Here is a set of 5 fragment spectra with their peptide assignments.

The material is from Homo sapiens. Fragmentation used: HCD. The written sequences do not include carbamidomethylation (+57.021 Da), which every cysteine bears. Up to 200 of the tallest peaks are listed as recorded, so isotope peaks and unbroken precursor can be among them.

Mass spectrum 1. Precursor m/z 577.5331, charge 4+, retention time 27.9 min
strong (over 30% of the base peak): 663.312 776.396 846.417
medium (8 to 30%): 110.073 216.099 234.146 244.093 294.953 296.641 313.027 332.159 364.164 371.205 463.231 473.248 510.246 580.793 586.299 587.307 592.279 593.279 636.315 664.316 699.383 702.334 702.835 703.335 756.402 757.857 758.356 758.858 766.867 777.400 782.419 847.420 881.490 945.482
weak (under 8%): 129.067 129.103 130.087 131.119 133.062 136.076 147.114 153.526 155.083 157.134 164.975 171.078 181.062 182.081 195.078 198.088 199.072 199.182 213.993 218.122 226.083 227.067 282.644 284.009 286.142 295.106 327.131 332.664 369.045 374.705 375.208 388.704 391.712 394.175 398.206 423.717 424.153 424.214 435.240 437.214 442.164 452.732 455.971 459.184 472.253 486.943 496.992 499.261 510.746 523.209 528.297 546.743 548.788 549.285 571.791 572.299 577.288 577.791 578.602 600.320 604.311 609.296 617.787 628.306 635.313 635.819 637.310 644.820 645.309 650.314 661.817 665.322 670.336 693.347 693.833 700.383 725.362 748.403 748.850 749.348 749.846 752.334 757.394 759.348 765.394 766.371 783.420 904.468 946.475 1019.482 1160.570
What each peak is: 147.11 -> y1+ +K, 234.15 -> y2+ +S, 371.21 -> y3+ +H, 499.26 -> y4+ +Q, 586.30 -> y5+ +S, 699.38 -> y6+ +L, 846.42 -> y7+ +M[Oxidation], 423.72 -> y7++, 945.48 -> y8+ +V, 473.25 -> y8++, 1160.57 -> y10+ +SQ, 580.79 -> y10++, 644.82 -> y11++ +Q, 702.33 -> y12++ +D, 766.37 -> y13++ +Q, 364.16 -> b3+ +PEH, 463.23 -> b4+ +V, 592.28 -> b5+ +E, 296.64 -> b5++, 663.31 -> b6+ +A, 332.16 -> b6++, 776.40 -> b7+ +L, 388.70 -> b7++, 904.47 -> b8+ +Q, 452.73 -> b8++, 1019.48 -> b9+ +D, 510.25 -> b9++, 617.79 -> b11++ +QS, 129.10 -> y1-H2O+, 130.09 -> y1-NH3+, 782.42 -> y7-CH4SO+, 391.71 -> y7-CH4SO++, 881.49 -> y8-CH4SO+, 571.79 -> y10-H2O++, 635.82 -> y11-H2O++, 636.32 -> y11-NH3++, 670.34 -> y12-CH4SO++, 693.83 -> y12-NH3++, 757.86 -> y13-NH3++, 645.31 -> b6-H2O+, 435.24 -> a4+, 635.31 -> a6+, 748.40 -> a7+, 198.09 -> internal QS-H2O, 216.10 -> internal QS, 244.09 -> internal QD, 437.21 -> internal HVEA, 459.18 -> internal QDQS, 110.07 -> H immonium, 332.66 -> b6++ 13C, 510.75 -> b9++ 13C, 587.31 -> y5+ 13C, 593.28 -> b5+ 13C, 664.32 -> b6+ 13C, 665.32 -> b6+ 13C2, 700.38 -> y6+ 13C, 702.84 -> y12++ 13C, 703.34 -> y12++ 13C2, 758.36 -> y13-NH3++ 13C, 758.86 -> y13-NH3++ 13C2, 777.40 -> b7+ 13C, 783.42 -> y7-CH4SO+ 13C, 847.42 -> y7+ 13C
Likeliest peptide: PEHVEALQDQSQVM[Oxidation]LSQHSK [99%]
Bond coverage: 17 of 19
Protein: Photoreceptor-specific nuclear receptor (NR2E3, Q9Y5X4)
Position in protein: 339-358

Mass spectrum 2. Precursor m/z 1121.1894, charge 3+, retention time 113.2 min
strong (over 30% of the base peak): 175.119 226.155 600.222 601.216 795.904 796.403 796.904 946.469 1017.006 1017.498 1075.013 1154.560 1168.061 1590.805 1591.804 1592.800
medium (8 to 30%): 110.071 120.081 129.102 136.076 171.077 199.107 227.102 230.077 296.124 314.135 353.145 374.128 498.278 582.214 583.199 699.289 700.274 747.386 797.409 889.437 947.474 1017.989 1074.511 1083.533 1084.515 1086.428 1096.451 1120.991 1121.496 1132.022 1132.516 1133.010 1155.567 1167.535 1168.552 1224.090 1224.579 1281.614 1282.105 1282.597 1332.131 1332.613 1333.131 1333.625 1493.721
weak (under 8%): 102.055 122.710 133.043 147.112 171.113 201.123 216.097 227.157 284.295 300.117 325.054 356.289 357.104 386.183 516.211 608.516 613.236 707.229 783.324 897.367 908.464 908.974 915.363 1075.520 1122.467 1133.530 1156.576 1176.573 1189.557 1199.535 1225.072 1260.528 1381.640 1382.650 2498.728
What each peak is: 175.12 -> y1+ +R, 498.28 -> y4+ +HSV, 889.44 -> y7+ +YVE, 946.47 -> y8+ +G, 1083.53 -> y9+ +H, 1154.56 -> y10+ +A, 1493.72 -> y13+ +PEI, 747.39 -> y13++, 1590.81 -> y14+ +P, 795.90 -> y14++, 908.46 -> y16++ +PK, 1017.01 -> y18++ +GC, 1074.51 -> y19++ +D, 1132.02 -> y20++ +D, 1167.54 -> y21++ +A, 1199.54 -> b22-H2O++, 129.10 -> a2+, 199.11 -> internal PE-CO, 226.16 -> internal PK, 227.10 -> internal PE, 386.18 -> internal CPK, 102.06 -> E immonium, 110.07 -> H immonium, 133.04 -> C(cam) immonium, 136.08 -> Y immonium, 227.16 -> internal PK 13C, 796.40 -> y14++ 13C, 796.90 -> y14++ 13C2, 797.41 -> y14++ 13C3, 908.97 -> y16++ 13C, 947.47 -> y8+ 13C, 1075.01 -> y19++ 13C, 1075.52 -> y19++ 13C2, 1132.52 -> y20++ 13C, 1133.01 -> y20++ 13C2, 1155.57 -> y10+ 13C, 1156.58 -> y10+ 13C2, 1591.80 -> y14+ 13C, 1592.80 -> y14+ 13C2
Likeliest peptide: VGDKLPECEADDGCPKPPEIAHGYVEHSVR [90%]
Bond coverage: 13 of 29
Protein: Haptoglobin (HP, P00738)
Position in protein: 79-108

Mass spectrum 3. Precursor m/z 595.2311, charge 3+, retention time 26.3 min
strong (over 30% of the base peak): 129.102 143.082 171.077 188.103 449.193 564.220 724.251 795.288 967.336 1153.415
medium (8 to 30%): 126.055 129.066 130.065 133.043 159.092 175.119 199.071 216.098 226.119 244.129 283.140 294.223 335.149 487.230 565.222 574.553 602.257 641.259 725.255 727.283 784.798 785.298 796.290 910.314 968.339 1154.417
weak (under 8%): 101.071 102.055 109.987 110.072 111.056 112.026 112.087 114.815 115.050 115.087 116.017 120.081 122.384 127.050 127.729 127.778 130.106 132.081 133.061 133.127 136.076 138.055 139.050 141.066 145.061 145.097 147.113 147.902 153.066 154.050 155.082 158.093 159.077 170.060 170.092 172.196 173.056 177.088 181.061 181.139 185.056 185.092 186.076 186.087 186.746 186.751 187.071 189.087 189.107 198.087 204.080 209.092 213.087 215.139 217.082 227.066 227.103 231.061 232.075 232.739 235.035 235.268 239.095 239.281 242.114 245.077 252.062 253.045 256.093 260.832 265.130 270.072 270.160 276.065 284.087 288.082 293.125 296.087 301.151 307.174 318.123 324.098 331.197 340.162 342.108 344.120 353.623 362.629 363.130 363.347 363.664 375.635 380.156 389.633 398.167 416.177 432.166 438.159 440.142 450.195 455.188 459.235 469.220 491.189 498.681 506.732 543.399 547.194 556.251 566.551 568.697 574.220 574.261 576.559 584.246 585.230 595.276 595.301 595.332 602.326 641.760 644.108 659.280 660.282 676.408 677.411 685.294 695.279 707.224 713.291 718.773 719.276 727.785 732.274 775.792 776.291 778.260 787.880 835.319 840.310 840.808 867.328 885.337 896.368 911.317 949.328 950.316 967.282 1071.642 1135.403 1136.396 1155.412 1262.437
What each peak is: 175.12 -> y1+ +R, 335.15 -> y2+ +C, 449.19 -> y3+ +N, 564.22 -> y4+ +D, 724.25 -> y5+ +C, 362.63 -> y5++, 795.29 -> y6+ +A, 910.31 -> y7+ +D, 967.34 -> y8+ +G, 1153.42 -> y9+ +W, 641.26 -> y10++ +K, 158.09 -> y1-NH3+, 318.12 -> y2-NH3+, 432.17 -> y3-NH3+, 547.19 -> y4-NH3+, 707.22 -> y5-NH3+, 353.62 -> y5-H2O++, 778.26 -> y6-NH3+, 389.63 -> y6-NH3++, 949.33 -> y8-H2O+, 950.32 -> y8-NH3+, 1135.40 -> y9-H2O+, 1136.40 -> y9-NH3+, 568.70 -> y9-NH3++, 145.06 -> internal GD-CO, 159.08 -> internal DA-CO, 173.06 -> internal GD, 187.07 -> internal DA, 204.08 -> internal AC-CO, 217.08 -> internal DE-CO, 227.07 -> internal DE-H2O, 232.08 -> internal AC, 244.13 -> internal DK, 245.08 -> internal DE, 276.07 -> internal CD, 487.23 -> internal DKWG, 102.06 -> E immonium, 112.09 -> R-NH3 immonium, 133.04 -> C(cam) immonium, 159.09 -> W immonium, 363.13 -> y5++ 13C, 450.20 -> y3+ 13C, 565.22 -> y4+ 13C, 641.76 -> y10++ 13C, 725.26 -> y5+ 13C, 796.29 -> y6+ 13C, 911.32 -> y7+ 13C, 968.34 -> y8+ 13C, 1154.42 -> y9+ 13C, 1155.41 -> y9+ 13C2
Likeliest peptide: [Acetyl]-TDEDKWGDACDNCR [90%]
Bond coverage: 10 of 13
Protein: Cartilage oligomeric matrix protein (COMP, P49747)
Position in protein: 339-352

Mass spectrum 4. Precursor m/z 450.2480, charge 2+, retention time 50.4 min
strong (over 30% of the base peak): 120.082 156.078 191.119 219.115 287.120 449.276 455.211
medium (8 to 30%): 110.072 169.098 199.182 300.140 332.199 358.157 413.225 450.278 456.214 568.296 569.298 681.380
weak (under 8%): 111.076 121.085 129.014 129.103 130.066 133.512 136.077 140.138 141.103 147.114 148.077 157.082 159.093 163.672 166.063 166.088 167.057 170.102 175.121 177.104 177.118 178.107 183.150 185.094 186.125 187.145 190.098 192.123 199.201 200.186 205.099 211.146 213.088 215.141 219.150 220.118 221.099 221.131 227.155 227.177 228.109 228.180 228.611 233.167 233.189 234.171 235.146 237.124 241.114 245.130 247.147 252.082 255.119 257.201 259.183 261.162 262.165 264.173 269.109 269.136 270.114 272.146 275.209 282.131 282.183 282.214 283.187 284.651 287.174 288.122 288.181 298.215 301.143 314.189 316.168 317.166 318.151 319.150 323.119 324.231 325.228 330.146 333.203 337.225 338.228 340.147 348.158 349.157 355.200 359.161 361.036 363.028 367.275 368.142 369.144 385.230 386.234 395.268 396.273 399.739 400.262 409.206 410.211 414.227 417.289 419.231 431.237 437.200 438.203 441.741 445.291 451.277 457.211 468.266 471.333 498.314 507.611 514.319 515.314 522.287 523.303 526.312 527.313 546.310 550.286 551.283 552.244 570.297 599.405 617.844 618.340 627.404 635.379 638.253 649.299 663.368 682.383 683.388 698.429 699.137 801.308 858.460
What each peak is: 156.08 -> y1+ +H, 287.12 -> y2+ +M, 358.16 -> y3+ +A, 455.21 -> y4+ +P, 228.11 -> y4++, 568.30 -> y5+ +L, 284.65 -> y5++, 681.38 -> y6+ +I, 219.12 -> b2+ +AF, 332.20 -> b3+ +I, 269.11 -> y2-H2O+, 340.15 -> y3-H2O+, 437.20 -> y4-H2O+, 314.19 -> b3-H2O+, 191.12 -> a2+, 141.10 -> internal PA-CO, 169.10 -> internal PA, 183.15 -> internal LP-CO, 199.18 -> internal IL-CO, 211.15 -> internal LP, 227.18 -> internal IL, 233.17 -> internal FI-CO, 261.16 -> internal FI, 282.18 -> internal LPA, 300.14 -> internal PAM, 324.23 -> internal ILP, 395.27 -> internal ILPA, 413.23 -> internal LPAM, 110.07 -> H immonium, 120.08 -> F immonium, 111.08 -> H immonium 13C, 121.09 -> F immonium 13C, 157.08 -> y1+ 13C, 170.10 -> internal PA 13C, 192.12 -> a2+ 13C, 200.19 -> internal IL-CO 13C, 220.12 -> b2+ 13C, 228.18 -> internal IL 13C, 228.61 -> y4++ 13C, 234.17 -> internal FI-CO 13C, 262.17 -> internal FI 13C, 270.11 -> y2-H2O+ 13C, 283.19 -> internal LPA 13C, 288.12 -> y2+ 13C, 301.14 -> internal PAM 13C, 333.20 -> b3+ 13C, 359.16 -> y3+ 13C, 396.27 -> internal ILPA 13C, 414.23 -> internal LPAM 13C, 438.20 -> y4-H2O+ 13C, 456.21 -> y4+ 13C, 569.30 -> y5+ 13C, 570.30 -> y5+ 13C2, 682.38 -> y6+ 13C, 683.39 -> y6+ 13C2
Likeliest peptide: AFILPAMH [99%]
Bond coverage: 6 of 7
Protein: Galactoside alpha-(1,2)-fucosyltransferase 1 (FUT1, P19526)
Position in protein: 110-117

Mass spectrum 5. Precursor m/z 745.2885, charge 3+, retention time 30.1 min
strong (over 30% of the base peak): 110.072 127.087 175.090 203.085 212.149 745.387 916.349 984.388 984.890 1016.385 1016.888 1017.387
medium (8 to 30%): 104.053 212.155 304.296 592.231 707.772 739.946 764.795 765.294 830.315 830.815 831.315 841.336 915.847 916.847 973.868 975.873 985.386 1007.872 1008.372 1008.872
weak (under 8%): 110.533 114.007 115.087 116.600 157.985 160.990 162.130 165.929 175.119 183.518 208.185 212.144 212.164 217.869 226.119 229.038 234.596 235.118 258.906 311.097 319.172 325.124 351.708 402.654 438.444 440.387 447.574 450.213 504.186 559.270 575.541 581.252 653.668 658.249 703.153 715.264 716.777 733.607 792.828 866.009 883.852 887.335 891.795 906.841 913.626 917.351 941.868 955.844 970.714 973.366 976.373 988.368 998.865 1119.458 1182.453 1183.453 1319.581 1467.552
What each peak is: 175.12 -> y1+ +R, 319.17 -> y3+ +GS, 450.21 -> y4+ +M, 581.25 -> y5+ +M, 841.34 -> y7+ +ME, 988.37 -> y8+ +M[Oxidation], 1182.45 -> y10+ +GH, 707.77 -> y12++ +TM, 764.80 -> y13++ +N, 830.32 -> y14++ +M, 887.34 -> y15++ +N, 915.85 -> y16++ +G, 1016.39 -> y18++ +SN, 203.09 -> b2+ +AM, 883.85 -> y16-CH4SO++, 906.84 -> y16-H2O++, 984.39 -> y18-CH4SO++, 1007.87 -> y18-NH3++, 175.09 -> a2+, 104.05 -> M immonium, 110.07 -> H immonium, 765.29 -> y13++ 13C, 830.82 -> y14++ 13C, 831.32 -> y14++ 13C2, 916.35 -> y16++ 13C, 916.85 -> y16++ 13C2, 917.35 -> y16++ 13C3, 984.89 -> y18-CH4SO++ 13C, 985.39 -> y18-CH4SO++ 13C2, 1008.37 -> y18-NH3++ 13C, 1008.87 -> y18-NH3++ 13C2, 1016.89 -> y18++ 13C, 1017.39 -> y18++ 13C2, 1183.45 -> y10+ 13C
Likeliest peptide: AMSNGNMNTMGHM[Oxidation]MEMMGSR [90%] / AMSNGNMNTMGHMM[Oxidation]EMMGSR [5%]
The site of the modification is ambiguous.
Bond coverage: 13 of 19
Protein: Cyclic AMP-responsive element-binding protein 5 (CREB5, Q02930)
Position in protein: 246-265